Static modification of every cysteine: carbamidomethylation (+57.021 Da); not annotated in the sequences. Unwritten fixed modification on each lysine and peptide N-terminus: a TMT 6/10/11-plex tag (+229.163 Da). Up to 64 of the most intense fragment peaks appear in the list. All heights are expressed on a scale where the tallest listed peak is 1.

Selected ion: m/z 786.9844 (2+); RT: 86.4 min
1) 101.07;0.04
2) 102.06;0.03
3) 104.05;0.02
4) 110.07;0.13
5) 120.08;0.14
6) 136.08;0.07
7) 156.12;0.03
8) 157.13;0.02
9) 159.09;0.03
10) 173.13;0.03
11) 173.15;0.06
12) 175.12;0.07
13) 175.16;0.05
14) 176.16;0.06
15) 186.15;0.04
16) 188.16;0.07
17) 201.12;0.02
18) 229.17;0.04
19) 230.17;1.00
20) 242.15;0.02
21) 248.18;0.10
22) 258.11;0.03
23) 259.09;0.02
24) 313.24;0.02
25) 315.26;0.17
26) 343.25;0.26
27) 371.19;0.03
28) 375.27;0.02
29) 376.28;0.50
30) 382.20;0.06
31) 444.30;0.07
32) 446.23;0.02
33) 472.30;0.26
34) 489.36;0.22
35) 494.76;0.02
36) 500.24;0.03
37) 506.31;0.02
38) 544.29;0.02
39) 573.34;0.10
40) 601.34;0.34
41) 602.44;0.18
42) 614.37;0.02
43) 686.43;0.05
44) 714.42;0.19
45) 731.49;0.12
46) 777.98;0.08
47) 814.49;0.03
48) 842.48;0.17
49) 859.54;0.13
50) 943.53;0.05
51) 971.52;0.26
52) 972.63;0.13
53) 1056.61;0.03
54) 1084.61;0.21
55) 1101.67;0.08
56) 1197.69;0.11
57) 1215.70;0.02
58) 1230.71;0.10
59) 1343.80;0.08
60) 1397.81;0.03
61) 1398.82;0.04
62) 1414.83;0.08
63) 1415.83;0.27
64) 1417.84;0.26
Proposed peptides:
#1 LEELQELLK (prob. 99%)
Mods: only the fixed ones
Elemental formula: C66[13C]8H127N13[15N]2O21
Monoisotopic mass: 1571.9540 Da
Mass error: +0.2 ppm
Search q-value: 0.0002
Species: Oreochromis niloticus
Order not shown by the fragments: none
What each peak is: imm(Q) (101.07); imm(E) (102.06); cleaved tag (230.17); int(LQ) (242.15); int(QE) (258.11); int(EE) (259.09); a1 (315.26); b1 (343.25); int(ELQ) (371.19); y1 (376.28); a2 (444.30); b2 (472.30); y2 (489.36); int(EELQ) (500.24); a3 (573.34); b3 (601.34); y3 (602.44); a4 (686.43); b4 (714.42); y4 (731.49); parent-H2O++ (777.98); a5 (814.49); b5 (842.48); y5 (859.54); a6 (943.53); b6 (971.52); y6 (972.63); a7 (1056.61); b7 (1084.61); y7 (1101.67); b8 (1197.69); y8 (1230.71)

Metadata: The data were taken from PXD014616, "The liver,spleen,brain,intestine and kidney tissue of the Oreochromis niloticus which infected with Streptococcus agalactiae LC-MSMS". The material is from Oreochromis niloticus niloticus. Digestion: trypsin. MS/MS on Q Exactive, fragmentation by HCD.